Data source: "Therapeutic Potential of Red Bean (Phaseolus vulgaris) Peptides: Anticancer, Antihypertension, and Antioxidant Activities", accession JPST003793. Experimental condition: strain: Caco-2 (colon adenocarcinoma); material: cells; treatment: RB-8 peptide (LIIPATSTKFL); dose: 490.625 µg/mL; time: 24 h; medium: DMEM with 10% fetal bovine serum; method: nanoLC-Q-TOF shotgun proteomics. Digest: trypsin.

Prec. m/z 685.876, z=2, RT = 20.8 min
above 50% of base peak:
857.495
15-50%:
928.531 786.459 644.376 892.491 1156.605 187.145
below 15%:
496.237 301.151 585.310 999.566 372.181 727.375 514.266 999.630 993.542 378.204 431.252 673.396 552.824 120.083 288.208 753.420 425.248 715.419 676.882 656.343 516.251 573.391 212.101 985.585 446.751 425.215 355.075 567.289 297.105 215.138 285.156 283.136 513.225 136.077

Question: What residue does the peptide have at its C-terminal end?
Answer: R (arginine).

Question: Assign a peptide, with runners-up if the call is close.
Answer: [Acetyl]-MAVVAAAAGWLLR, very strong

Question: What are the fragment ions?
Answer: int. AAAA 285.156; y2 288.208; b4-H2O 425.215; b5 514.266; b6-H2O 567.289; b6 585.310; y5 644.376; b7 656.343; precursor-H2O++ 676.882; y6 715.419; b8 727.375; y7 786.459; y8 857.495; y9 928.531

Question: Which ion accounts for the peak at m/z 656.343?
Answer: The ion b7 gives the peak at m/z 656.343; it corresponds to the first 7 residues (MAVVAAA), charge 1+.

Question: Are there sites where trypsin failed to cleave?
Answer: No, none.

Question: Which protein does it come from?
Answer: 2-oxoisovalerate dehydrogenase subunit beta, mitochondrial (BCKDHB, P21953), residues 1 to 13.